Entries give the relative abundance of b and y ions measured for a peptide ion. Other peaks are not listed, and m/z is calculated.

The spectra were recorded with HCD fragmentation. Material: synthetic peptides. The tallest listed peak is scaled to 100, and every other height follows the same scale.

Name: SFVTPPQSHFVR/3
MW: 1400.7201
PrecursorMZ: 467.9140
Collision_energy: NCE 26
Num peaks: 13
175.119 1 y(1)
235.108 20 b(2)
323.177 3 y(5)(2+)
334.176 4 b(3)
435.224 2 b(4)
435.733 13 y(7)(2+)
484.259 100 y(8)(2+)
534.783 24 y(9)(2+)
584.317 3 y(10)(2+)
645.347 2 y(5)
773.405 1 y(6)
870.458 11 y(7)
967.511 4 y(8)

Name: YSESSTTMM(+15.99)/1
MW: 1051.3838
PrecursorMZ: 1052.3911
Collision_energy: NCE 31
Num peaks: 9
166.053 82 y(1)
251.103 22 b(2)
297.094 100 y(2)
380.145 17 b(3)
398.141 37 y(3)
467.177 19 b(4)
499.189 20 y(4)
554.209 8 b(5)
586.221 10 y(5)

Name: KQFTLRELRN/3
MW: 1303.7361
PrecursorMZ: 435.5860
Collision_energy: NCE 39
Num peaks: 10
133.061 16 y(1)
289.162 6 y(2)
344.198 4 y(5)(2+)
400.741 9 y(6)(2+)
402.246 36 y(3)
451.264 10 y(7)(2+)
505.277 2 b(4)
524.799 63 y(8)(2+)
531.289 19 y(4)
588.828 100 y(9)(2+)

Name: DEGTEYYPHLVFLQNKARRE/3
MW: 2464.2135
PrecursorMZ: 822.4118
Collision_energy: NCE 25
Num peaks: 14
245.077 29 b(2)
302.098 13 b(3)
403.146 13 b(4)
532.189 5 b(5)
581.328 3 y(9)(2+)
695.252 5 b(6)
755.934 5 y(12)(2+)
804.460 100 y(13)(2+)
858.315 3 b(7)
885.992 58 y(14)(2+)
967.523 66 y(15)(2+)
1032.045 39 y(16)(2+)
1082.568 11 y(17)(2+)
1111.079 29 y(18)(2+)

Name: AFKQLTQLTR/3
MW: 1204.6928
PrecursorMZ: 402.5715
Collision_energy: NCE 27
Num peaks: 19
175.119 21 y(1)
195.129 2 y(3)(2+)
219.113 14 b(2)
276.167 44 y(2)
309.682 7 y(5)(2+)
345.203 8 b(6)(2+)
347.208 5 b(3)
389.251 83 y(3)
430.253 3 y(7)(2+)
475.266 20 b(4)
494.301 57 y(8)(2+)
517.309 100 y(4)
567.835 14 y(9)(2+)
588.350 15 b(5)
618.357 34 y(5)
689.398 5 b(6)
731.441 27 y(6)
817.457 3 b(7)
859.500 33 y(7)

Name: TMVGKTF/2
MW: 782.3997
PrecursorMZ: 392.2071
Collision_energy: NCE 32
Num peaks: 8
166.086 32 y(1)
233.095 86 b(2)
267.134 60 y(2)
395.229 45 y(3)
452.250 100 y(4)
517.280 14 b(5)
551.319 94 y(5)
682.359 9 y(6)

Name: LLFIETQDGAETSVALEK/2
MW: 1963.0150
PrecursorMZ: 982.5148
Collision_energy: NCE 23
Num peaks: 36
147.113 21 y(1)
227.175 38 b(2)
276.155 53 y(2)
374.244 100 b(3)
389.239 47 y(3)
460.277 86 y(4)
487.328 49 b(4)
559.345 16 y(5)
616.370 63 b(5)
646.377 33 y(6)
674.833 5 y(13)(2+)
717.418 35 b(6)
739.354 10 y(14)(2+)
747.425 40 y(7)
795.896 37 y(15)(2+)
845.477 42 b(7)
869.431 90 y(16)(2+)
876.467 56 y(8)
925.973 7 y(17)(2+)
947.504 25 y(9)
960.504 53 b(8)
1004.526 84 y(10)
1017.525 11 b(9)
1088.562 23 b(10)
1119.553 95 y(11)
1217.605 17 b(11)
1247.611 54 y(12)
1318.652 14 b(12)
1348.659 91 y(13)
1405.685 5 b(13)
1477.702 69 y(14)
1504.753 9 b(14)
1575.790 10 b(15)
1590.786 15 y(15)
1688.874 4 b(16)
1737.854 4 y(16)

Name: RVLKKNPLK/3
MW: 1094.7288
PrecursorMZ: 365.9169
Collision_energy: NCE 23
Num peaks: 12
147.113 47 y(1)
300.197 22 y(5)(2+)
313.229 33 b(5)(2+)
357.250 32 y(3)
369.261 26 b(3)
370.250 34 b(6)(2+)
418.777 11 b(7)(2+)
471.293 27 y(4)
475.319 100 b(8)(2+)
497.356 43 b(4)
599.388 16 y(5)
625.451 11 b(5)

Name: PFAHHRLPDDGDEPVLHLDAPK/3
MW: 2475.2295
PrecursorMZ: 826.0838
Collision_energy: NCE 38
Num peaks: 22
147.113 37 y(1)
244.166 100 y(2)
245.128 48 b(2)
315.203 39 y(3)
316.166 19 b(3)
373.696 15 b(6)(2+)
430.230 33 y(4)
453.224 15 b(4)
543.314 23 y(5)
590.283 13 b(5)
593.791 23 b(10)(2+)
679.815 67 b(12)(2+)
744.337 57 b(13)(2+)
746.385 28 b(6)
792.863 33 b(14)(2+)
842.397 26 b(15)(2+)
859.469 16 b(7)
898.939 18 b(16)(2+)
989.578 15 y(9)
1071.548 17 b(9)
1186.575 24 b(10)
1358.624 25 b(12)

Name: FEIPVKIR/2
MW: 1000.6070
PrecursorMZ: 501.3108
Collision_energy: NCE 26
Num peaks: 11
175.119 2 y(1)
277.118 70 b(2)
306.713 18 y(5)(2+)
363.255 32 y(6)(2+)
390.202 8 b(3)
416.298 2 y(3)
427.777 2 y(7)(2+)
515.366 3 y(4)
612.419 100 y(5)
725.503 18 y(6)
854.546 4 y(7)

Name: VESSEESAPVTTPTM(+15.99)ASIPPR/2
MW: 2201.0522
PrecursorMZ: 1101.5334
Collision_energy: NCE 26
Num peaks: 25
175.119 2 y(1)
272.172 1 y(2)
369.224 84 y(3)
482.309 2 y(4)
532.225 3 b(5)
569.341 2 y(5)
640.378 2 y(6)
661.268 7 b(6)
692.369 5 y(13)(2+)
727.887 1 y(14)(2+)
748.300 4 b(7)
819.337 34 b(8)
985.514 46 y(9)
987.478 2 y(19)(2+)
1015.458 10 b(10)
1086.561 17 y(10)
1116.505 2 b(11)
1187.609 22 y(11)
1217.553 6 b(12)
1286.677 3 y(12)
1383.730 100 y(13)
1454.767 9 y(14)
1541.799 6 y(15)
1670.842 1 y(16)
1833.842 2 b(18)